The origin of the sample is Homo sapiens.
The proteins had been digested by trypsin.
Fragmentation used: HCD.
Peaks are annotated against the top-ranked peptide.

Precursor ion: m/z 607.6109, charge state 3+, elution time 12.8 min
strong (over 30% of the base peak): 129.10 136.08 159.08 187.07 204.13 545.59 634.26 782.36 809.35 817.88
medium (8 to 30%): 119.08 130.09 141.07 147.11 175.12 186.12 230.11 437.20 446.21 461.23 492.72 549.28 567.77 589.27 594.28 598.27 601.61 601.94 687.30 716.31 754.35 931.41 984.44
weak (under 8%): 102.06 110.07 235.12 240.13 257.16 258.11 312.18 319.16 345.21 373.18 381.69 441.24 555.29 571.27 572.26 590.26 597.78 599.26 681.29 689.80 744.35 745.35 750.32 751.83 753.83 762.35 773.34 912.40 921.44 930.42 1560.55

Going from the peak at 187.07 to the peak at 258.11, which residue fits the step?
The gap comes to 71.04. The residue that fits is alanine (A), residue mass 71.04.

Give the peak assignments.
204.13,y2
129.10,y1-18
187.07,b2
809.35,b15^2+
545.59,y15^3+
634.26,y6
817.88,y15^2+
159.08,a2
782.36,y14^2+
186.12,y2-18
446.21,y8^2+
230.11,a3
601.94,precursor-17^3+
567.77,y10^2+
147.11,y1
687.30,b7
594.28,b11^2+
437.20,y8-18^2+
601.61,precursor-18^3+
130.09,y1-17
319.16,y3
930.42,b9
689.80,y12^2+
745.35,y7-17
572.26,b6
681.29,y12-17^2+
258.11,b3
912.40,b9-18
381.69,y7^2+
257.16,int(AGK)
773.34,y14-18^2+
744.35,y7-18
373.18,y7-17^2+
751.83,b14^2+
102.06,imm(E)
762.35,y7

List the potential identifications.
  GEAGKEDKDEKGEEDGK | almost certain, 99%